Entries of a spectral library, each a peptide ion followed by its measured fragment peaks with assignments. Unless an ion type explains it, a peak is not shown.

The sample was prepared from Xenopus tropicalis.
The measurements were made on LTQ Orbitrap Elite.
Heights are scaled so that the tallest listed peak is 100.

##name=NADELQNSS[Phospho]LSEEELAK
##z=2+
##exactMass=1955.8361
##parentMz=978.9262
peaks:
147.112	34.0 <y1+>;
158.092	34.8 <a2+>;
169.060	23.4 <b2-NH3+>;
186.087	89.2 <b2+>;
187.070	6.8 <AD internal>;
218.149	35.6 <y2+>;
225.123	6.5 <EL-H2O internal>;
242.149	9.4 <LQ internal>;
243.108	6.5 <QN internal>;
243.133	6.6 <EL internal>;
245.076	52.7 <DE internal>;
283.102	10.4 <b3-H2O+>;
284.087	8.2 <b3-NH3+>;
301.113	41.3 <b3+>;
316.113	19.1 <ADE internal>;
331.233	28.2 <y3+>;
358.161	27.8 <DEL internal>;
402.163	7.8 <a4+>;
412.147	7.3 <b4-H2O+>;
413.133	20.1 <b4-NH3+>;
430.155	100.0 <b4+>;
460.277	26.9 <y4+>;
515.246	10.3 <a5+>;
525.233	8.6 <b5-H2O+>;
526.215	10.3 <b5-NH3+>;
543.237	30.9 <b5+>;
589.316	33.5 <y5+>;
671.301	17.8 <b6+>;
718.362	22.8 <y6+>;
805.392	71.1 <y7+>;
918.475	19.8 <y8+>;
987.495	33.1 <y9-H3PO4+>;
1074.528	54.9 <y10-H3PO4+>;
1085.478	8.9 <y9+>;
1188.574	33.9 <y11-H3PO4+>;
1286.545	21.5 <y11+>;
1287.554	22.4 <y11+ M+1>;
1397.580	28.3 <y12-NH3+>;
1429.717	8.7 <y13-H3PO4+>;
1430.699	7.4 <y13-H3PO4+ M+1>
$$$$
Estimated confidence: secure, 98%

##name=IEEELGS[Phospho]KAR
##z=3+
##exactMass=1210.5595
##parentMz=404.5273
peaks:
84.044	11.6 <E-H2O immonium>;
84.081	19.0 <K-NH3 immonium>;
86.097	100.0 <L/I immonium>;
102.055	15.2 <E immonium>;
175.118	8.6 <y1+>;
215.138	8.5 <a2+>;
231.096	4.0 <EE-CO internal>;
241.081	8.2 <EE-H2O internal>;
243.134	2.6 <b2+>;
246.154	2.2 <y2+>;
250.649	2.4 <y5-H3PO4++>;
259.092	8.7 <EE internal>;
307.190	10.0 <y6-H3PO4++>;
443.267	3.1 <y4-H3PO4+>;
500.291	37.2 <y5-H3PO4+>;
500.752	2.8 <y9-H3PO4++>;
613.376	19.2 <y6-H3PO4+>;
742.412	8.0 <y7-H3PO4+>
$$$$
Estimated confidence: secure, 99%